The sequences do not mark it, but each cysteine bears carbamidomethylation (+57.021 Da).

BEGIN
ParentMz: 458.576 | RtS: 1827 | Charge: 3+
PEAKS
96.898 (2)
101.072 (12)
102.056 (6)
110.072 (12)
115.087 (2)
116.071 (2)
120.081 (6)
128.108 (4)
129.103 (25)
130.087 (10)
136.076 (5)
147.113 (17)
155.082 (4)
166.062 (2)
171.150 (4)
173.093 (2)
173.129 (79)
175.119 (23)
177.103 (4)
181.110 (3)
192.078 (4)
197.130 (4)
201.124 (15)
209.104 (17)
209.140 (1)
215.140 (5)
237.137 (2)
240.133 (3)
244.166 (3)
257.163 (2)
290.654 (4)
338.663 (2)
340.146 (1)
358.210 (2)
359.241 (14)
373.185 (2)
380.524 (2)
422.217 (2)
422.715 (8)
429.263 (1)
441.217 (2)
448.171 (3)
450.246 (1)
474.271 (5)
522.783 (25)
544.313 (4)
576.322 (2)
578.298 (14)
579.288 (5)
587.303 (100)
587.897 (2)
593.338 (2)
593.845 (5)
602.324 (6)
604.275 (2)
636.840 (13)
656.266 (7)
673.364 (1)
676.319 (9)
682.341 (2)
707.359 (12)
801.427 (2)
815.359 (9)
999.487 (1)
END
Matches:
1) TVESRQAQDLAR	very strong, 99%
Modified residues: none; Share of listed intensity explained: 58%; Bond coverage: 9 of 11; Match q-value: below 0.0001; Precursor neutral mass: 1372.706 Da; Residues whose order the peaks leave open: S4-R5, L10-A11
Assignments:
| m/z | ion |
|---|---|
| 175.119 | y1 +R |
| 359.241 | y3 +LA |
| 474.271 | y4 +D |
| 602.324 | y5 +Q |
| 673.364 | y6 +A |
| 801.427 | y7 +Q |
| 522.783 | y9^2+ +SR |
| 587.303 | y10^2+ +E |
| 636.840 | y11^2+ +V |
| 201.124 | b2 +TV |
| 578.298 | y10-H2O^2+ |
| 173.129 | a2 |
| 373.185 | int ESR |
| 101.072 | immonium Q |
| 102.056 | immonium E |

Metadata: The sample is from Mus musculus. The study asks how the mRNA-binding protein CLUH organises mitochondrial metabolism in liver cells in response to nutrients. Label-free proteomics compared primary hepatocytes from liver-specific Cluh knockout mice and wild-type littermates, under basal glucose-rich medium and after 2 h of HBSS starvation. Sample conditions: material: primary hepatocytes; genotype: liver-specific Cluh knockout. Peptides were produced with trypsin as the protease. Fragmentation by HCD; spectra measured on Q Exactive.